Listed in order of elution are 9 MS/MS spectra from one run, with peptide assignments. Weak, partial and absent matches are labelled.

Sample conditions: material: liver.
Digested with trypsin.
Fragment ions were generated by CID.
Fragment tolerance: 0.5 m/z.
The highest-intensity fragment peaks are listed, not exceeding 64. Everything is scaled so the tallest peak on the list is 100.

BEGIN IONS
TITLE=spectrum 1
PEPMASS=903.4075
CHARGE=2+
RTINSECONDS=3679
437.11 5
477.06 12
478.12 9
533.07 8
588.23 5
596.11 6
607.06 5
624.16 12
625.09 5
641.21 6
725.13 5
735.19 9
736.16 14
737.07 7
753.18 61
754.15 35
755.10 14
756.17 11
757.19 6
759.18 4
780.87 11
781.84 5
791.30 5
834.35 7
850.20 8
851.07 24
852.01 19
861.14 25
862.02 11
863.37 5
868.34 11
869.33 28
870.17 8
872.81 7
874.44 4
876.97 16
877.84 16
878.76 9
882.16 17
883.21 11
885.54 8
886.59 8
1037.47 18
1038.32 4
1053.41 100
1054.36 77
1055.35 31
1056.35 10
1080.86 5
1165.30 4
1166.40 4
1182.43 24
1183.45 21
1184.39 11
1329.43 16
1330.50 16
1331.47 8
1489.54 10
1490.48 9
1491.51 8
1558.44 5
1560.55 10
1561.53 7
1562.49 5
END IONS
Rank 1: (cam)-TSAC(cam)FEPSLDYMVTK
P(correct): 0.65
Close rivals: n/a
Assignments:
* 478.12 = y4
* 641.21 = y5
* 869.33 = y7
* 1053.41 = y9
* 1182.43 = y10
* 1329.43 = y11
* 1489.54 = y12
* 1560.55 = y13
* 780.87 = y13²⁺
* 477.06 = b4
* 624.16 = b5
* 753.18 = b6
* 850.20 = b7
* 1165.30 = b10
* 1558.44 = b13
* 735.19 = b6-H2O
* 596.11 = a5
* 725.13 = a6
* 736.16 = b6-NH3 or y12-H2O²⁺
* 625.09 = b5 iso1
* 754.15 = b6 iso1
* 870.17 = y7 iso1
* 1054.36 = y9 iso1
* 1166.40 = b10 iso1
* 1183.45 = y10 iso1
* 1330.50 = y11 iso1
* 1490.48 = y12 iso1
* 1561.53 = y13 iso1

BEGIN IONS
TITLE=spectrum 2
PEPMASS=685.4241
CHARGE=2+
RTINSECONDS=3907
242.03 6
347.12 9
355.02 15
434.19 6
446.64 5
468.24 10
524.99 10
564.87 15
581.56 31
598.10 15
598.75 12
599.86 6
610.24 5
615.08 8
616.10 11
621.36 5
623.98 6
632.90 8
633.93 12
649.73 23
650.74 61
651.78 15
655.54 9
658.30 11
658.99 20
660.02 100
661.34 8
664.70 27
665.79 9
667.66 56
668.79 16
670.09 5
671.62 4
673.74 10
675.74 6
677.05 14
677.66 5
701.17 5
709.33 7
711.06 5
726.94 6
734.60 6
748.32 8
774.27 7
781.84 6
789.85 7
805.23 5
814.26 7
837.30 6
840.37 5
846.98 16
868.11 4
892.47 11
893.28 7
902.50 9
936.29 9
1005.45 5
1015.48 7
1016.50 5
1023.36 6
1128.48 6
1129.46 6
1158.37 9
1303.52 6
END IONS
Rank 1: (cam)-LALIQLQVSSIK
P(correct): 0.40
Close rivals: n/a
Assignments:
* 347.12 = y3
* 434.19 = y4
* 661.34 = y6
* 902.50 = y8
* 1015.48 = y9
* 564.87 = y10²⁺
* 355.02 = b3
* 468.24 = b4
* 709.33 = b6
* 837.30 = b7
* 936.29 = b8
* 1005.45 = b9-H2O
* 1016.50 = y9 iso1

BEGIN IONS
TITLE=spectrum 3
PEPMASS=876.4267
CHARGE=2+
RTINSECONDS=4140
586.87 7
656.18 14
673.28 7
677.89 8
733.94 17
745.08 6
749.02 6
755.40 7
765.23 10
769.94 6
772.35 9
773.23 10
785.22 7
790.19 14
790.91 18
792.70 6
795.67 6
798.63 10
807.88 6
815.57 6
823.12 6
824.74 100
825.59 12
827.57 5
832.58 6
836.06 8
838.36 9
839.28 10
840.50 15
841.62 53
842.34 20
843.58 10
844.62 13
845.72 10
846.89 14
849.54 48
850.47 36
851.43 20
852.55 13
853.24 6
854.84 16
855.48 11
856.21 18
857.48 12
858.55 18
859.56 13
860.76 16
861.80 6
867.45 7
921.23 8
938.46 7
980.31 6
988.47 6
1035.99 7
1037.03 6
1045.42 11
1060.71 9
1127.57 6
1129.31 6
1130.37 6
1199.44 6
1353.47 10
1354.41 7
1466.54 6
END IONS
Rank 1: (cam)-DLISHDELFSDIYK
P(correct): 0.30
Close rivals: D(cam)LISHDELFSDIYK 0.05
Assignments, assuming the first:
* 772.35 = y6
* 1353.47 = y11
* 733.94 = y12²⁺
* 980.31 = b8
* 1127.57 = b9
* 755.40 = y6-NH3
* 849.54 = b7-H2O
* 1354.41 = y11 iso1

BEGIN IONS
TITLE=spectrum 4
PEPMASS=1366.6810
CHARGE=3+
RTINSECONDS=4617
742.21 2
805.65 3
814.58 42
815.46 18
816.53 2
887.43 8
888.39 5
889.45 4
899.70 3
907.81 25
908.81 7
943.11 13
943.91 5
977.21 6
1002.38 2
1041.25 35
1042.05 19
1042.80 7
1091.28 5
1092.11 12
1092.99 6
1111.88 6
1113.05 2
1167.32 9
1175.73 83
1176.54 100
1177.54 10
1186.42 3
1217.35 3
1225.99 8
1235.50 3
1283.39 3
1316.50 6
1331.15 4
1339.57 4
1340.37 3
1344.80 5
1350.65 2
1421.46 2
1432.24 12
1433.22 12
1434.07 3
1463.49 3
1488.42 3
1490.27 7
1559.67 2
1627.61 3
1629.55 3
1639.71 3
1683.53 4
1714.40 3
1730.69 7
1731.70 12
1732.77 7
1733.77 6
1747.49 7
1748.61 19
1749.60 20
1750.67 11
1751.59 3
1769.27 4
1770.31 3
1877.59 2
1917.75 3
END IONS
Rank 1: LFATEATSDWLN(deam)ANNVPATPVAWPSQEGQNPSLSSIRK
P(correct): 0.35
Close rivals: LFATEATSDWLNANN(deam)VPATPVAWPSQEGQNPSLSSIRK 0.20; LFATEATSDWLNAN(deam)NVPATPVAWPSQEGQNPSLSSIRK 0.15; LFATEATSDWLNANNVPATPVAWPSQEGQN(deam)PSLSSIRK 0.10
Assignments, assuming the first:
* 887.43 = y8
* 814.58 = y15²⁺
* 907.81 = y16²⁺
* 943.11 = y17²⁺
* 1041.25 = y19²⁺
* 1175.73 = y22²⁺
* 1432.24 = y27²⁺
* 1235.50 = b11
* 1350.65 = b12
* 1748.61 = b16
* 1731.70 = b16-NH3
* 888.39 = y8 iso1
* 1732.77 = b16-NH3 iso1
* 1749.60 = b16 iso1

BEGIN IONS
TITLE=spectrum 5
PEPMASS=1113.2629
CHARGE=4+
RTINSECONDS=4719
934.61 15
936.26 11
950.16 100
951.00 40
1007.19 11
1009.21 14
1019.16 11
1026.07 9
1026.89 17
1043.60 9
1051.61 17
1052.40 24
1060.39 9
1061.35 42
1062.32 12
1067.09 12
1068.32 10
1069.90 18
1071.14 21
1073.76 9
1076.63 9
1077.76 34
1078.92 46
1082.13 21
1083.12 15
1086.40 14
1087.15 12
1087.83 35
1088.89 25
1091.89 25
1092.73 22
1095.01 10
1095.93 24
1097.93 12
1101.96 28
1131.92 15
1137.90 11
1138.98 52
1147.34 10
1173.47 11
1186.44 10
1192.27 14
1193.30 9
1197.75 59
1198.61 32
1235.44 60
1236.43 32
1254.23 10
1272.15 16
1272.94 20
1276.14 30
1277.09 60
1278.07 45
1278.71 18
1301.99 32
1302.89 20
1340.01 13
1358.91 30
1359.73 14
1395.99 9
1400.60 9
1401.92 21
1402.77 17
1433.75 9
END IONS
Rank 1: FVEGNAQLC(cam)QPEYIHIC(cam)DGSEEEYGQLLAHMQEEGVIR via the M+1 peak
P(correct): 0.60
Close rivals: n/a
Assignments:
* 1400.60 = y24²⁺
* 1197.75 = y30³⁺
* 1235.44 = y31³⁺
* 1301.99 = y33³⁺
* 1358.91 = y35³⁺

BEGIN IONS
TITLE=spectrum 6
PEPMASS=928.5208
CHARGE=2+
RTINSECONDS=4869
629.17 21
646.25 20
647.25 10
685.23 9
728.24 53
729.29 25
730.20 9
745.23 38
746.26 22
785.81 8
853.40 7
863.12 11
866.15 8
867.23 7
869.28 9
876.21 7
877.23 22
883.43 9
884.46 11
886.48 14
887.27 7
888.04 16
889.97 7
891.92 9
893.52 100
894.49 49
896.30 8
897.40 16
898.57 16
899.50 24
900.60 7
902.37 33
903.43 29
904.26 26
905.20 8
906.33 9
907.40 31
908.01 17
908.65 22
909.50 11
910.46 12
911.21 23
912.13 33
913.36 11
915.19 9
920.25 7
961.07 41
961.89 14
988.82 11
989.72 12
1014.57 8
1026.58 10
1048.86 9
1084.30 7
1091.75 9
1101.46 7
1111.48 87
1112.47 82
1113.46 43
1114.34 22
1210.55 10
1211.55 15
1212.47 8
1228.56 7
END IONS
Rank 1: (cam)-GISAFLVPMPTPGLTLGK
P(correct): 0.35
Close rivals: n/a
Assignments:
* 685.23 = y7
* 883.43 = y9
* 1014.57 = y10
* 1111.48 = y11
* 1210.55 = y12
* 646.25 = b6
* 745.23 = b7
* 647.25 = b6 iso1
* 746.26 = b7 iso1

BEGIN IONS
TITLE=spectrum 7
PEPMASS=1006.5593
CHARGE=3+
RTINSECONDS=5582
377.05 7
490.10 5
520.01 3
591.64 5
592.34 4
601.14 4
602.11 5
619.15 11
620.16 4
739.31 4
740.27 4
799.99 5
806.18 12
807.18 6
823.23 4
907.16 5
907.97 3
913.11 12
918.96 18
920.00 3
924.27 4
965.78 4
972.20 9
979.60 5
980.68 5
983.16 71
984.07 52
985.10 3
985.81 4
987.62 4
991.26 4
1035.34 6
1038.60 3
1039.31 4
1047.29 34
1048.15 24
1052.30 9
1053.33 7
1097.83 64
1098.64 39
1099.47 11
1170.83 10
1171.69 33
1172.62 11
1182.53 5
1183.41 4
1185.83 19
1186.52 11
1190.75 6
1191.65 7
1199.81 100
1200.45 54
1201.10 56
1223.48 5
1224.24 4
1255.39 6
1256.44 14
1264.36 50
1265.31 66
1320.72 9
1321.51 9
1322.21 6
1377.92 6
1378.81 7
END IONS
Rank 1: YVNLEGFTQPVAVFLGVPFAKPPLGSLR via the M+1 peak
P(correct): 0.80
Close rivals: YVNLEGFTQ(deam)PVAVFLGVPFAKPPLGSLR 0.05
Assignments, assuming the first:
* 739.31 = y7
* 799.99 = y15²⁺
* 983.16 = y19²⁺
* 1047.29 = y20²⁺
* 1097.83 = y21²⁺
* 1199.81 = y23²⁺
* 1264.36 = y24²⁺
* 1377.92 = y26²⁺
* 918.96 = y26³⁺
* 377.05 = b3
* 490.10 = b4
* 619.15 = b5
* 823.23 = b7
* 924.27 = b8
* 1052.30 = b9
* 913.11 = y26-H2O³⁺
* 1320.72 = y25²⁺ or y13-H2O
* 620.16 = b5 iso1
* 1053.33 = b9 iso1

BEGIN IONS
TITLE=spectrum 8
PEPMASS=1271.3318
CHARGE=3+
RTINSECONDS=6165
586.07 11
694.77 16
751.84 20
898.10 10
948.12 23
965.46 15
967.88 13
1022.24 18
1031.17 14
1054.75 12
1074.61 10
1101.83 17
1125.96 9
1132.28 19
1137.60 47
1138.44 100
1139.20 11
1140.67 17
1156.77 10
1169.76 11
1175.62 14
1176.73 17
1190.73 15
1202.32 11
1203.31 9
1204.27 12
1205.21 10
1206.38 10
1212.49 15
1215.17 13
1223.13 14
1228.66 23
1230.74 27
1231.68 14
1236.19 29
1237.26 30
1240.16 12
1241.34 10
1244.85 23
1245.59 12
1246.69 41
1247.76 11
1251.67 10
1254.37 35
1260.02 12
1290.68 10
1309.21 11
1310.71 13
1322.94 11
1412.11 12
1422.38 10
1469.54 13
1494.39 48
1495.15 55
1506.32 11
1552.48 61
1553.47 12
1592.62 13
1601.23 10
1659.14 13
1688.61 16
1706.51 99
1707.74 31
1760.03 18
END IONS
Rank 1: EASIPIVN(deam)GLSDLYHPIQILADYLTLQEHYGSLK
P(correct): 0.80
Close rivals: n/a
Assignments:
* 1074.61 = y9
* 1175.62 = y10
* 1101.83 = y19²⁺
* 1251.67 = y21²⁺
* 1494.39 = y26²⁺
* 1601.23 = y28²⁺
* 1706.51 = y30²⁺
* 1228.66 = y33³⁺
* 1310.71 = b13

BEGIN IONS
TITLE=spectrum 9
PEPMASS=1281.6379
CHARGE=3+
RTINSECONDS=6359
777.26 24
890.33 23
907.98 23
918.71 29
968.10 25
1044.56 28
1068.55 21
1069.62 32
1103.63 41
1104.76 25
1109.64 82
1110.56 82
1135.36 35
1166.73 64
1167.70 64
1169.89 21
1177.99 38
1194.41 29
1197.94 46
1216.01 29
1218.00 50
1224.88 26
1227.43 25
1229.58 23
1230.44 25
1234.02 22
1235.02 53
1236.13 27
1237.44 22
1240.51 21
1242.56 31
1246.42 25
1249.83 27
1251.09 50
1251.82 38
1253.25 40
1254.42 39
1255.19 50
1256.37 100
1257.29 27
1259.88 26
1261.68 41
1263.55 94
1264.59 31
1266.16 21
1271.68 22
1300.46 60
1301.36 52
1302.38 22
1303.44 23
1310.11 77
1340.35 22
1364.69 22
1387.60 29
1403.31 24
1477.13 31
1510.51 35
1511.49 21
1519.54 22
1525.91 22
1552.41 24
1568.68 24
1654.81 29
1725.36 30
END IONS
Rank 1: HLC(cam)DAFTAQAGQPINPNTMLNNAVC(cam)NVIASLIFAR via the M+1 peak
P(correct): 0.90
Close rivals: n/a
Chemical formula: C166H265N49O50S3 | Monoisotopic mass: 3840.8862 Da | Cleavages seen: 13 of 34
Assignments:
* 777.26 = y7
* 890.33 = y8
* 1103.63 = y10
* 1263.55 = y11
* 1109.64 = y20²⁺
* 1166.73 = y21²⁺
* 1271.68 = y23²⁺
* 1364.69 = y25²⁺
* 1044.56 = b9
* 1300.46 = b12
* 1510.51 = b14
* 918.71 = b17²⁺
* 1240.51 = b23²⁺
* 1477.13 = b27²⁺
* 1568.68 = b29²⁺
* 1725.36 = b32²⁺
* 1104.76 = y10 iso1
* 1264.59 = y11 iso1
* 1301.36 = b12 iso1
* 1511.49 = b14 iso1